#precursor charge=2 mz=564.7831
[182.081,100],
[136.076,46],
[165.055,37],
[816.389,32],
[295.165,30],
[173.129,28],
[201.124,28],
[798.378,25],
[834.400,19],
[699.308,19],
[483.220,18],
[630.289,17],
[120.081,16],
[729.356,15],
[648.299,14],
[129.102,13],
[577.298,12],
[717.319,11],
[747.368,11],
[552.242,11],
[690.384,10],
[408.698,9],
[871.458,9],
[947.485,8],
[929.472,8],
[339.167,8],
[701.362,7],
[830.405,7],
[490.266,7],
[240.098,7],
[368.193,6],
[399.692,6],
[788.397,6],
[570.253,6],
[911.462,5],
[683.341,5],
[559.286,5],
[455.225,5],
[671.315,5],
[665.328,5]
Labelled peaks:
y_1 182.081
y_2 295.165
y_7 871.458
b_5 648.299
b_6 747.368
b_7 834.400
b_8 947.485
b_2-H2O 240.098
b_3-H2O 368.193
b_4-H2O 483.220
b_5-H2O 630.289
b_6-H2O 729.356
b_7-H2O 816.389
b_7-H2O²⁺ 408.698
b_8-H2O 929.472
int(SL-CO) 173.129
int(SL) 201.124
int(KDFV) 490.266
imm. F 120.081
imm. Y 136.076
What it could be: {"EQKDFVSLY": "99%"}
Modifications: none
Formula: C52H77N11O17
Error: +1.6 ppm
Matched intensity: 68%
Precursor neutral mass: 1127.552 Da
Residues whose order the peaks leave open: E1-Q2, K3-F5

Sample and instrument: Organism of origin: Homo sapiens. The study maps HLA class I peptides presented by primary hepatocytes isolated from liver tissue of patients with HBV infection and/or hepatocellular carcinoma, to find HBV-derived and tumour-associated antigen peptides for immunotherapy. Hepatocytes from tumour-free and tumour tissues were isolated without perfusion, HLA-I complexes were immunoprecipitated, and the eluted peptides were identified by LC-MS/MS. Sample conditions: extract: HLA-I bound peptides (immunoprecipitation). Prep note: protease digestion skipped. Acquired on Orbitrap Fusion Lumos with HCD.